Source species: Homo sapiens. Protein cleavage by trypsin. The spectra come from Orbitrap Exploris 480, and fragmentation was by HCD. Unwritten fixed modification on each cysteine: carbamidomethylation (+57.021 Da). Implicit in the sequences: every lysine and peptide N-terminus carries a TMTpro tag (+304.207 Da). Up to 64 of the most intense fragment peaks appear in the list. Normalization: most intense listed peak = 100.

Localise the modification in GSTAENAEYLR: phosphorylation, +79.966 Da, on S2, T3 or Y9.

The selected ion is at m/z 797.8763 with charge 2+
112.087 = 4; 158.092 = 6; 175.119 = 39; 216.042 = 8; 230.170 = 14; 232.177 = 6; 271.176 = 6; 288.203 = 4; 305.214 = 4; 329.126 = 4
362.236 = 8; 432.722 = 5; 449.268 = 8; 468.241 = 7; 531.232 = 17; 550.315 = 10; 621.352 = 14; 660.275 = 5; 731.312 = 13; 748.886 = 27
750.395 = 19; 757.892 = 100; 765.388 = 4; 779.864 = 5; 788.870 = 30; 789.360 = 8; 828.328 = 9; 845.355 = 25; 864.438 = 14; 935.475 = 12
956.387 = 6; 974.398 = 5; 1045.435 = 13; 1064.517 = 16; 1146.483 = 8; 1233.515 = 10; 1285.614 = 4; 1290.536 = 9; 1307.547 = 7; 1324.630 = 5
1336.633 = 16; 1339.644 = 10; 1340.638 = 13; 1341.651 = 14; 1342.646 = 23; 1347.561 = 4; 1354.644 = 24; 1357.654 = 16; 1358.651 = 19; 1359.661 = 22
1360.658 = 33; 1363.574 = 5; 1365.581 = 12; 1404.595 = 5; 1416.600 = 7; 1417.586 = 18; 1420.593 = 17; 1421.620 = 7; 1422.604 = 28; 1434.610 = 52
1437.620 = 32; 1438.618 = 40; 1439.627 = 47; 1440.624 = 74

Evidence: y3 at 531.232, b5 at 750.395 and y6 at 845.355. Fits Y9. Does not fit T3. The fragment evidence, y3 at 531.232, b5 at 750.395 and y6 at 845.355, agrees with Y9 but not with S2. The site of modification is Y9; the peptide is GSTAENAEY(+79.97)LR.

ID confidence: 99%
Identified fragments: {"175.119": "y1", "288.203": "y2", "531.232": "y3", "660.275": "y4", "731.312": "y5", "845.355": "y6", "974.398": "y7", "1045.435": "y8", "1146.483": "y9", "1233.515": "y10", "362.236": "b1", "449.268": "b2", "550.315": "b3", "621.352": "b4", "750.395": "b5", "864.438": "b6", "935.475": "b7", "1064.517": "b8", "1307.547": "b9", "158.092": "y1-NH3", "271.176": "y2-NH3", "828.328": "y6-NH3", "956.387": "y7-H2O", "748.886": "prec-H3PO4^2", "788.870": "prec-H2O^2", "789.360": "prec-NH3^2", "112.087": "imm R-NH3", "216.042": "imm Y(ph)", "305.214": "cleaved tag"}